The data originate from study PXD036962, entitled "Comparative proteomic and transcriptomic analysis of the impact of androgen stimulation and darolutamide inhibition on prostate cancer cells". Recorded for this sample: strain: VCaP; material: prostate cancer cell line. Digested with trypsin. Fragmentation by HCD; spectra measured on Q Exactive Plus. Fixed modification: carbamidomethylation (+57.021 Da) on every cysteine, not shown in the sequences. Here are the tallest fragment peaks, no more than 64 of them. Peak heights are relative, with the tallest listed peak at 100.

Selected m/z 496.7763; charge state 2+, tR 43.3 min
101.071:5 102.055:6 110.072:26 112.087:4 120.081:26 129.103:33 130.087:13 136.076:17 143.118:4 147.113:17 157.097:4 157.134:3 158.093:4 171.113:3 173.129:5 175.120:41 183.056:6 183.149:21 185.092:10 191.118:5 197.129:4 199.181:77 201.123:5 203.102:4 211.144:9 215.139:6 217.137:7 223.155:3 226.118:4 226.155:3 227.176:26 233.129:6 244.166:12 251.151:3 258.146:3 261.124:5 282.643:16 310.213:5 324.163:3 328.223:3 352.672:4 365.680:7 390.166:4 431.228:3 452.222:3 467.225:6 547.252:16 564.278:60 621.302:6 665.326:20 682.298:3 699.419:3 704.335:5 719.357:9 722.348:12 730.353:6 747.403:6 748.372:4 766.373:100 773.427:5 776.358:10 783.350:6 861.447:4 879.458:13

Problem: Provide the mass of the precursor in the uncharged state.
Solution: Multiplying (m/z − 1.00728) by 2 gives a neutral mass of 991.538 Da.

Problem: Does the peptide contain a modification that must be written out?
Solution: No reportable modification.

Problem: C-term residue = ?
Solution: Arginine (R)

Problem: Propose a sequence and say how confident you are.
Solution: LLTTPYER [secure, 99%]

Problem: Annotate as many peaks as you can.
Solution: 175.120 [y1]; 467.225 [y3]; 564.278 [y4]; 282.643 [y4^2+]; 665.326 [y5]; 766.373 [y6]; 879.458 [y7]; 227.176 [b2]; 328.223 [b3]; 158.093 [y1-NH3]; 547.252 [y4-NH3]; 324.163 [y5-H2O^2+]; 861.447 [y7-H2O]; 431.228 [y7-H2O^2+]; 310.213 [b3-H2O]; 199.181 [a2]; 185.092 [TT-H2O internal]; 197.129 [LT-H2O internal]; 203.102 [TT internal]; 215.139 [LT internal]; 233.129 [PY-CO internal]; 261.124 [PY internal]; 390.166 [PYE internal]; 102.055 [imm. E]; 112.087 [imm. R-NH3]; 136.076 [imm. Y]

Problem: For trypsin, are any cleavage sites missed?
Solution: There are none.

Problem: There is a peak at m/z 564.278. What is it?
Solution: m/z 564.278 is identified as y4, representing the last 4 residues (PYER), charge 1+.